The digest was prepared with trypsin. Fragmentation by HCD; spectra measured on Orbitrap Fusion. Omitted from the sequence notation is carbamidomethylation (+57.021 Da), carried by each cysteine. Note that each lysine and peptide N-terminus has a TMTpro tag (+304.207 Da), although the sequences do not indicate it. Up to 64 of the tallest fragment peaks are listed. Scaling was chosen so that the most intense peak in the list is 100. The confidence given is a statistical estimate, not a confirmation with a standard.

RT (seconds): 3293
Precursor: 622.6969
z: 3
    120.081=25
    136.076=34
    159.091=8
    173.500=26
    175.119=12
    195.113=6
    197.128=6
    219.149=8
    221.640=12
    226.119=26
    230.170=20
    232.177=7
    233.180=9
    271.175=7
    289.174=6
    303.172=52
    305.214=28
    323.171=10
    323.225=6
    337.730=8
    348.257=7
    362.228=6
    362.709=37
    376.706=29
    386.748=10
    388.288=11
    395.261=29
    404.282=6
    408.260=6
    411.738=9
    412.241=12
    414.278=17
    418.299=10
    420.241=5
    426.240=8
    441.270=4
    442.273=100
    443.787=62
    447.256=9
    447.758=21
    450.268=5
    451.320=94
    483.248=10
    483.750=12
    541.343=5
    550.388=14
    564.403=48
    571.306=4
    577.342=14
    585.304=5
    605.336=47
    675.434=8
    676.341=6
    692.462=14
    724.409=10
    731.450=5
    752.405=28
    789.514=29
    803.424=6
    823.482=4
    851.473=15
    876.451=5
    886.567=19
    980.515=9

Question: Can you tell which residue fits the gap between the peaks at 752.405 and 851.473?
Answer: A difference of 99.068 is observed; it matches valine (V), residue mass 99.068.

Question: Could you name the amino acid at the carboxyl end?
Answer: Lysine [K].

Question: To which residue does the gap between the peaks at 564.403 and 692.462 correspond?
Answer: With a residue mass of 128.059, glutamine (Q) matches the gap of 128.059.

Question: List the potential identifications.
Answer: HYFVEPPQLK
Est. probability: 99%
Competing matches: n/a

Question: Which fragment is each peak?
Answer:
442.273,b1
451.320,y1
443.787,y5^2
303.172,b2^2
564.403,y2
605.336,b2
136.076,immonium Y
789.514,y4
395.261,y4^2
376.706,b3^2
305.214,tag ion
752.405,b3
226.119,internal PQ
120.081,immonium F
886.567,y5
414.278,a1
851.473,b4
577.342,a2
692.462,y3
221.640,b1^2
323.171,internal PPQ
724.409,a3
386.748,y4-17^2
980.515,b5
426.240,b4^2
675.434,y3-17
195.113,internal PP
823.482,a4

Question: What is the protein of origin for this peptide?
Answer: Membrane-bound glycerophospholipid O-acyltransferase 2 (Mboat2, Q3T1J2), residues 401 to 410.

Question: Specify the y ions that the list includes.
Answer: y1, y2, y3, y4 and y5.